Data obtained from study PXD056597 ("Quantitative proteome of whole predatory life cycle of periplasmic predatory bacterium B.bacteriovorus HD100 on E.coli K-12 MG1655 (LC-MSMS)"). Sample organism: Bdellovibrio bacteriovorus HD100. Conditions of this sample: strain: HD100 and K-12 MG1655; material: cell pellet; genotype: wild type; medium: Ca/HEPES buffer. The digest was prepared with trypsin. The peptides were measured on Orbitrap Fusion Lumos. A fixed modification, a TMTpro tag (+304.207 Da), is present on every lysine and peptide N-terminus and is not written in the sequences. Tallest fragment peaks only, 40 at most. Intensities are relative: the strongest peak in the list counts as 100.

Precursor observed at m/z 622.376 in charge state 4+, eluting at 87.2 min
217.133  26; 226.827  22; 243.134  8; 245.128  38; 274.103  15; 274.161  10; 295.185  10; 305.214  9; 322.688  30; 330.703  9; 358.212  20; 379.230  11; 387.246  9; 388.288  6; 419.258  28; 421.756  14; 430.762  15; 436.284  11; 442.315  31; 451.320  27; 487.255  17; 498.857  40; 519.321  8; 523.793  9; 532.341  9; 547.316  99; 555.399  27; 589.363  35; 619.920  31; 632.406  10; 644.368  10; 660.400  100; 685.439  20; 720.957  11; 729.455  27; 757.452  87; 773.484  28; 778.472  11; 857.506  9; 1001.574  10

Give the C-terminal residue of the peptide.
Lysine, i.e. K.

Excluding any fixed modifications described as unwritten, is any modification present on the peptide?
Nope.

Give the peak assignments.
451.320 y1 +K, 442.315 y2^2 +K, 498.857 y3^2 +L, 555.399 y4^2 +I, 619.920 y5^2 +E, 685.439 y6^2 +M, 720.957 y7^2 +A, 778.472 y8^2 +D, 519.321 y8^3, 857.506 y10^2 +SA, 419.258 b1 +N, 532.341 b2 +I, 589.363 b3 +G, 660.400 b4 +A, 773.484 b5 +I, 632.406 a4, 243.134 int EI, 274.103 int SAD, 487.255 int MEIL, 305.214 tag ion

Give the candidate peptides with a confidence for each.
NIGAISADAMEILKK (99%)

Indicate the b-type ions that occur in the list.
b1, b2, b3, b4 and b5.

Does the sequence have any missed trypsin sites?
1 altogether: after K14.

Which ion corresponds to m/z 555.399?
The peak at m/z 555.399 belongs to y4^2, i.e. the last 4 residues (ILKK), charge 2+.

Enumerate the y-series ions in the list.
y1, y2, y3, y4, y5, y6, y7, y8 and y10.